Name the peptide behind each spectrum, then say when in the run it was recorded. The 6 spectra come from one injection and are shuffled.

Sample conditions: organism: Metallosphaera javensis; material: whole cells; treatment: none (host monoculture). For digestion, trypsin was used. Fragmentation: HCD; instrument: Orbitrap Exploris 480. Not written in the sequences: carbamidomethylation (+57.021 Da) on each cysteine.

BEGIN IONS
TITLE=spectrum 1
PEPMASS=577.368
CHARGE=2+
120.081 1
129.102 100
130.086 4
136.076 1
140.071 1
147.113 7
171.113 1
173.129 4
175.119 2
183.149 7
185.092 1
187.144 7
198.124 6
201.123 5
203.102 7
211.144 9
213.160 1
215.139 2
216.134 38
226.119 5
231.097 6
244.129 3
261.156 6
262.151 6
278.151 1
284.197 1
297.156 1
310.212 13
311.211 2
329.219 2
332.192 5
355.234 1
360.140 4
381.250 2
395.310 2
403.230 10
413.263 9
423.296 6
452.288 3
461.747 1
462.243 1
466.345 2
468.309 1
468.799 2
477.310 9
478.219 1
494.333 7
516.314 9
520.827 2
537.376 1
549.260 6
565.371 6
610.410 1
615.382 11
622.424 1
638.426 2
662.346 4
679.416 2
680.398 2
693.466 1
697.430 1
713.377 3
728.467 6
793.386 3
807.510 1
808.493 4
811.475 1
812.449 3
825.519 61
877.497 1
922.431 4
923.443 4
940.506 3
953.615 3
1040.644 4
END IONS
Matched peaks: 147.113 (y1); 261.156 (y2); 332.192 (y3); 403.230 (y4); 516.314 (y5); 615.382 (y6); 728.467 (y7); 825.519 (y8); 413.263 (y8^2); 953.615 (y9); 477.310 (y9^2); 1040.644 (y10); 520.827 (y10^2); 201.123 (b2); 329.219 (b3); 638.426 (b6); 129.102 (y1-18); 130.086 (y1-17); 244.129 (y2-17); 808.493 (y8-17); 468.799 (y9-17^2); 311.211 (b3-18); 173.129 (a2); 284.197 (internal-VIA); 310.212 (internal-PIV); 355.234 (internal-VIAA); 423.296 (internal-PIVI); 494.333 (internal-PIVIA); 565.371 (internal-PIVIAA)
Rank 1: ISKPIVIAANK
Chance of being right: 99%
RT: 24.9 min

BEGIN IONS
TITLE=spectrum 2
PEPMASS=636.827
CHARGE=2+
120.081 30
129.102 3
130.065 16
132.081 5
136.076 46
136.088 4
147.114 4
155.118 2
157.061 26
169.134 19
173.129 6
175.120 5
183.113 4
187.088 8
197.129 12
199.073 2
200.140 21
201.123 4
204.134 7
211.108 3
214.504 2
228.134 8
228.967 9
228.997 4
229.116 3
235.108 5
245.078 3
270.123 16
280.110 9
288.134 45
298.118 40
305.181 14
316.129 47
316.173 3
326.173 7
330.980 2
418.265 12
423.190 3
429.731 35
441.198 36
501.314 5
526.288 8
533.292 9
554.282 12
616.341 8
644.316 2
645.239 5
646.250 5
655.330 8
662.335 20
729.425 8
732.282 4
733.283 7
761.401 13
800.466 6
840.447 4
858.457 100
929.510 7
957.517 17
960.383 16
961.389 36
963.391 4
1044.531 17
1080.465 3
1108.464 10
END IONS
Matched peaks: 147.114 (y1); 204.134 (y2); 305.181 (y3); 418.265 (y4); 533.292 (y5); 662.335 (y6); 761.401 (y7); 858.457 (y8); 429.731 (y8^2); 957.517 (y9); 316.129 (b2); 129.102 (y1-18); 840.447 (y8-18); 298.118 (b2-18); 288.134 (a2); 169.134 (internal-VP-28); 197.129 (internal-VP); 201.123 (internal-VE-28); 211.108 (internal-VE-18); 229.116 (internal-VE); 245.078 (internal-ED); 326.173 (internal-PVE); 441.198 (internal-PVED); 554.282 (internal-PVEDI); 655.330 (internal-PVEDIT)
Rank 1: EWVPVEDITGK
Chance of being right: 99%
RT: 54.8 min

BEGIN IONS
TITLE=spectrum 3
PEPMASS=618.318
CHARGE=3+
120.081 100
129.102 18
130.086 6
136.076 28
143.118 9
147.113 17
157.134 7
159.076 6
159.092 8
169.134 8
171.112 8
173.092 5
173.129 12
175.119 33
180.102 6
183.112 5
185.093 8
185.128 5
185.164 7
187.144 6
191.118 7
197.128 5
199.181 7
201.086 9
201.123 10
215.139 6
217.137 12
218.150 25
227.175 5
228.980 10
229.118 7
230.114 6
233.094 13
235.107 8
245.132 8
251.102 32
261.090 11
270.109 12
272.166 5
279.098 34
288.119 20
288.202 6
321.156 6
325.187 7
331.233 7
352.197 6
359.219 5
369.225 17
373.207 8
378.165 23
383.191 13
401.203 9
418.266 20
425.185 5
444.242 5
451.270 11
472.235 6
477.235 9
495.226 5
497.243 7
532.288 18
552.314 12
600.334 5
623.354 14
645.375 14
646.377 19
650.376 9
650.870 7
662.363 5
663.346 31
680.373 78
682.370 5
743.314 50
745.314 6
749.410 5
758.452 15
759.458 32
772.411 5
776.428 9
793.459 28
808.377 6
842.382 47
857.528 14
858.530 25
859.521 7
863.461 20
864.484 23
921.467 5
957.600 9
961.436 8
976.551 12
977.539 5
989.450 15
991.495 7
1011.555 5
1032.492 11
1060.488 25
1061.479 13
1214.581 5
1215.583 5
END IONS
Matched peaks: 175.119 (y1); 451.270 (y3); 552.314 (y4); 623.354 (y5); 680.373 (y6); 793.459 (y7); 864.484 (y8); 1011.555 (y9); 497.243 (b5); 743.314 (b7); 842.382 (b8); 989.450 (b9); 495.226 (b9^2); 1060.488 (b10); 321.156 (y2-17); 662.363 (y6-18); 663.346 (y6-17); 776.428 (y7-17); 1032.492 (a10); 230.114 (internal-GAT); 120.081 (immonium F); 136.076 (immonium Y)
Rank 1: GARPDMDVFALGATIYR
Chance of being right: 99%
RT: 62.5 min

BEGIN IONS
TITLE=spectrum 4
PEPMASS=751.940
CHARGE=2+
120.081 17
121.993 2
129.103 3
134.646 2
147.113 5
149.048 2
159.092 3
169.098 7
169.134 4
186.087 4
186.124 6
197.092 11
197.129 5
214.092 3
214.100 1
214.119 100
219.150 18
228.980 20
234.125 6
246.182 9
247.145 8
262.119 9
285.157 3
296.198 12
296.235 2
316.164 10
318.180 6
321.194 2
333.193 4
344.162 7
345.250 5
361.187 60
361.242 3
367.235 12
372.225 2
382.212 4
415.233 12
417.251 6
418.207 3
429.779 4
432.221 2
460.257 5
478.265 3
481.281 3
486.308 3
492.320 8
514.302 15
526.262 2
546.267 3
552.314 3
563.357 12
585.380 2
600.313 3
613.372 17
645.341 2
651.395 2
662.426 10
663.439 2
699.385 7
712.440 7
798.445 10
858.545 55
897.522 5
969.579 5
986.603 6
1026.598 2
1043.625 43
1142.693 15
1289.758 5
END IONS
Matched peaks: 147.113 (y1); 246.182 (y2); 345.250 (y3); 492.320 (y4); 563.357 (y5); 662.426 (y6); 858.545 (y8); 429.779 (y8^2); 986.603 (y9); 1043.625 (y10); 1142.693 (y11); 1289.758 (y12); 214.119 (b2); 361.187 (b3); 460.257 (b4); 645.341 (b6); 129.103 (y1-18); 969.579 (y9-17); 1026.598 (y10-17); 197.092 (b2-17); 344.162 (b3-17); 186.124 (a2); 333.193 (a3); 169.134 (internal-PV-28); 186.087 (internal-GQ); 197.129 (internal-PV); 219.150 (internal-FV-28); 234.125 (internal-NF-28); 247.145 (internal-FV); 262.119 (internal-NF); 285.157 (internal-VGQ); 296.198 (internal-PVV); 318.180 (internal-VAF); 367.235 (internal-PVVA); 382.212 (internal-VGQP); 417.251 (internal-VVAF); 418.207 (internal-NFVG); 514.302 (internal-PVVAF); 613.372 (internal-PVVAFV); 120.081 (immonium F)
Rank 1: VNFVGQPVVAFVVK
Chance of being right: 99%
RT: 66.9 min

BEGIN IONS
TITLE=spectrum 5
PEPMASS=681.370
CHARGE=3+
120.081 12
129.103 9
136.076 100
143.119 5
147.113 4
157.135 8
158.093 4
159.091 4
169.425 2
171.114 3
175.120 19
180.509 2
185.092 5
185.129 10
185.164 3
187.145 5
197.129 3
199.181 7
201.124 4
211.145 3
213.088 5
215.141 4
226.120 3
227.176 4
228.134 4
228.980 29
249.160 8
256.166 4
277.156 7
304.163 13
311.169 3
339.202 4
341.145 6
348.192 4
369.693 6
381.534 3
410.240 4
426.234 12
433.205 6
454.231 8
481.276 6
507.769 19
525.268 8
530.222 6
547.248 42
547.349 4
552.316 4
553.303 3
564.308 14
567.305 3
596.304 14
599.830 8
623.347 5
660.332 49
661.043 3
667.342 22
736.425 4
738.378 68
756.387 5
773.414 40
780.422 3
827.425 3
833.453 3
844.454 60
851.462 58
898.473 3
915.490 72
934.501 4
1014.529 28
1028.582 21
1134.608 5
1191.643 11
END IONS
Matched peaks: 175.120 (y1); 304.163 (y2); 433.205 (y3); 547.248 (y4); 660.332 (y5); 773.414 (y6); 844.454 (y7); 915.490 (y8); 1028.582 (y9); 1191.643 (y10); 213.088 (b2); 341.145 (b4); 454.231 (b5); 525.268 (b6); 596.304 (b7); 667.342 (b8); 738.378 (b9); 851.462 (b10); 1014.529 (b11); 158.093 (y1-17); 530.222 (y4-17); 756.387 (y6-17); 827.425 (y7-17); 898.473 (y8-17); 833.453 (b10-18); 185.092 (a2); 426.234 (a5); 143.119 (internal-GL-28); 157.135 (internal-LA-28); 171.114 (internal-GL); 185.129 (internal-LA); 199.181 (internal-LL-28); 226.120 (internal-PAG); 227.176 (internal-LL); 228.134 (internal-LN); 249.160 (internal-IY-28); 256.166 (internal-LAA); 277.156 (internal-IY); 339.202 (internal-PAGL); 348.192 (internal-AIY); 410.240 (internal-PAGLA); 481.276 (internal-PAGLAA); 136.076 (immonium Y)
Rank 1: DPAGLAAAAIYIAALLNEER
Chance of being right: 98%
RT: 82.6 min

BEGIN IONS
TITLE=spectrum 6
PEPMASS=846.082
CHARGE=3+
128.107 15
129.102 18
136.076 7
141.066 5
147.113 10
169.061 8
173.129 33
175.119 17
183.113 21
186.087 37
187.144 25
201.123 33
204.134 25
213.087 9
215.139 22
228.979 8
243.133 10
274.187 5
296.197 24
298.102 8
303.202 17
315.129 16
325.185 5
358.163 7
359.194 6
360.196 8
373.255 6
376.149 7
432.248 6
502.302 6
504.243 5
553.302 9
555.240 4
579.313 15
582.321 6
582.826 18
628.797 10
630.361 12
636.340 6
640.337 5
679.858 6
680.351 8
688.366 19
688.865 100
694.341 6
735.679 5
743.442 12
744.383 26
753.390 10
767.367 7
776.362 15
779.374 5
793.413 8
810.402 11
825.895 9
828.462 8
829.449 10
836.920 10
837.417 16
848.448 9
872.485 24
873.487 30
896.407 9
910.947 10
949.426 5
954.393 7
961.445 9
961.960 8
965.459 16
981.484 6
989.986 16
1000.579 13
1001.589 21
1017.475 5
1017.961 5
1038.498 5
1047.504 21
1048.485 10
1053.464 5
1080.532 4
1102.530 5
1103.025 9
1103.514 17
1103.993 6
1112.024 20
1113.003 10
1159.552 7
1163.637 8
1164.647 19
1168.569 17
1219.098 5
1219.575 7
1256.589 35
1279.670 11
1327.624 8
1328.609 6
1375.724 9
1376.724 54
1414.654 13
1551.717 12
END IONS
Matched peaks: 147.113 (y1); 204.134 (y2); 303.202 (y3); 432.248 (y4); 579.313 (y5); 694.341 (y6); 793.413 (y7); 965.459 (y9); 1102.530 (y10); 1159.552 (y11); 1256.589 (y12); 628.797 (y12^2); 1327.624 (y13); 1414.654 (y14); 1551.717 (y15); 776.362 (y15^2); 825.895 (y16^2); 910.947 (y18^2); 989.986 (y20^2); 1047.504 (y21^2); 1112.024 (y22^2); 1168.569 (y23^2); 779.374 (y23^3); 1219.098 (y24^2); 201.123 (b2); 129.102 (y1-18); 767.367 (y15-18^2); 981.484 (y20-17^2); 1038.498 (y21-18^2); 1103.025 (y22-18^2); 1103.514 (y22-17^2); 183.113 (b2-18); 296.197 (b3-18); 680.351 (b14-18^2); 173.129 (a2); 358.163 (internal-LED)
Rank 1: VTLEDGTGLVHSAPGHGDVDFEVGK
Chance of being right: 99%
RT: 48.1 min